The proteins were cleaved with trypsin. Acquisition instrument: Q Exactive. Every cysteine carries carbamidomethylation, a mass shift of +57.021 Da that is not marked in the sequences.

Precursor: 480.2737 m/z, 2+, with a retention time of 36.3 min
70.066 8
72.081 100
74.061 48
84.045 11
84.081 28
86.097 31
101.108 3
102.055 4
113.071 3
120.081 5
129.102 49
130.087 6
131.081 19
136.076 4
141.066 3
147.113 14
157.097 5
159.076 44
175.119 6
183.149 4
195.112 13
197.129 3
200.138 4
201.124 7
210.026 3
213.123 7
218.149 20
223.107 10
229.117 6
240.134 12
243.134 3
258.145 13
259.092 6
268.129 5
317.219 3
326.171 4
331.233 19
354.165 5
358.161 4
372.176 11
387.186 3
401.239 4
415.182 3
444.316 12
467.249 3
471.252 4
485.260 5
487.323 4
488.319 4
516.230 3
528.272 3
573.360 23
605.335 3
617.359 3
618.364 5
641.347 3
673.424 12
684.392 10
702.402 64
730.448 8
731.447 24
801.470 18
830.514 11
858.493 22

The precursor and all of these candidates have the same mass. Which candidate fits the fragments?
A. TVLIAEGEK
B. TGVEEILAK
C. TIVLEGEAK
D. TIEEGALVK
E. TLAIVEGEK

B, that is, TGVEEILAK. The number of matched b and y ions is 4 for A, 13 for B, 3 for C, 3 for D and 3 for E.

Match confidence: very high
Interpreted peaks: y1 at 147.113, y2 at 218.149, y3 at 331.233, y4 at 444.316, y5 at 573.360, y6 at 702.402, y7 at 801.470, y7^2 at 401.239, y8 at 858.493, b2 at 159.076, b3 at 258.145, b4 at 387.186, b5 at 516.230, y1-H2O at 129.102, y1-NH3 at 130.087, y2-H2O at 200.138, y2-NH3 at 201.124, y6-H2O at 684.392, b2-H2O at 141.066, b3-H2O at 240.134, a1 at 74.061, a2 at 131.081, int. GV at 157.097, int. VE at 229.117, int. EI at 243.134, int. EE at 259.092, int. EEI-H2O at 354.165, int. VEE at 358.161, int. EEI at 372.176, int. GVEE at 415.182, int. EEIL at 485.260, immonium V at 72.081, immonium E-H2O at 84.045, immonium K-NH3 at 84.081, immonium L/I at 86.097, immonium K at 101.108, immonium E at 102.055